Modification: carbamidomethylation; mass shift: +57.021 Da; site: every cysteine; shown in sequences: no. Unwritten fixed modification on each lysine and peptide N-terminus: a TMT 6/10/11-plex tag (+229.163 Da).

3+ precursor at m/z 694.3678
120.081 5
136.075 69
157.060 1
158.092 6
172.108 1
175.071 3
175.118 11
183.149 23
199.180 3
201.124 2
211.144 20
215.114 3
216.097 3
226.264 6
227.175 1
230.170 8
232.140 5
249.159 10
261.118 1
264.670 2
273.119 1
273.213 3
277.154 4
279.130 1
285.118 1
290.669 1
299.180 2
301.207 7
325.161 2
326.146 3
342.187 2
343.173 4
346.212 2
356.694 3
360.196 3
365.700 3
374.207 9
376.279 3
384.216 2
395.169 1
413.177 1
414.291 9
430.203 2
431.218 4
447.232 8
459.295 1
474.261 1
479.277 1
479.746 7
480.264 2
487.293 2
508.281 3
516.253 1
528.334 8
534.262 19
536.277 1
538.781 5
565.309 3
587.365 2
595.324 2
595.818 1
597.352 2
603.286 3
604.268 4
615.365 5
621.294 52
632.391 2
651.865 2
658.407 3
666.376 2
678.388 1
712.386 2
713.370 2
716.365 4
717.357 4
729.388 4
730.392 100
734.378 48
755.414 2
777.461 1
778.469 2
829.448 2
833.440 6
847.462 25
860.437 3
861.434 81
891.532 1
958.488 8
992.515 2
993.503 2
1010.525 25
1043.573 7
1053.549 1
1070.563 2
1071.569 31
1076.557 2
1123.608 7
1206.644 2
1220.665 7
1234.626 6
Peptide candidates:
  ALNSDMPLYILSSSQGR (confidence 0.99)
Chemical formula: C87[13C]4H150N23[15N]O29S; Calculated mass: 2080.0826 Da; Precursor mass error: -0.5 ppm; Intensity explained: 87%; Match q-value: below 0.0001; Protein match: Nonsense-mediated mRNA decay factor SMG8 (SMG8, Q8ND04); Location: 882-898; Taxon: Homo sapiens
Fragment annotation: 136.075 = Y immonium, 157.060 = int. SS-H2O, 158.092 = y1-NH3, 175.071 = int. SS, 175.118 = y1, 183.149 = int. PL-CO, 199.180 = int. IL-CO, 201.124 = int. LS, 211.144 = int. PL, 215.114 = y2-NH3, 216.097 = int. SQ, 227.175 = int. IL, 230.170 = intact tag, 232.140 = y2, 249.159 = int. LY-CO, 273.119 = int. SQG, 273.213 = a1, 277.154 = int. LY, 301.207 = b1, 342.187 = y3-H2O, 343.173 = y3-NH3, 360.196 = y3, 374.207 = int. PLY, 414.291 = b2, 430.203 = y4-NH3, 447.232 = y4, 487.293 = int. PLYI, 516.253 = y5-H2O, 528.334 = b3, 534.262 = y5, 597.352 = b4-H2O, 603.286 = y6-H2O, 604.268 = y6-NH3, 615.365 = b4, 621.294 = y6, 712.386 = b5-H2O, 713.370 = b5-NH3, 716.365 = y7-H2O, 717.357 = y7-NH3, 730.392 = b5, 734.378 = y7, 829.448 = y8-H2O, 833.440 = a6, 847.462 = y8, 861.434 = b6, 958.488 = b7, 992.515 = y9-H2O, 993.503 = y9-NH3, 1010.525 = y9, 1043.573 = a8, 1053.549 = b8-H2O, 1071.569 = b8, 1123.608 = y10, 1206.644 = a9, 1220.665 = y11, 1234.626 = b9

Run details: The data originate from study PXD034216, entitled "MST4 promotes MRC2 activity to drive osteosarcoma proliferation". Sample source (organism): Homo sapiens. Proteins were digested with trypsin. Instrument: Orbitrap Fusion, HCD.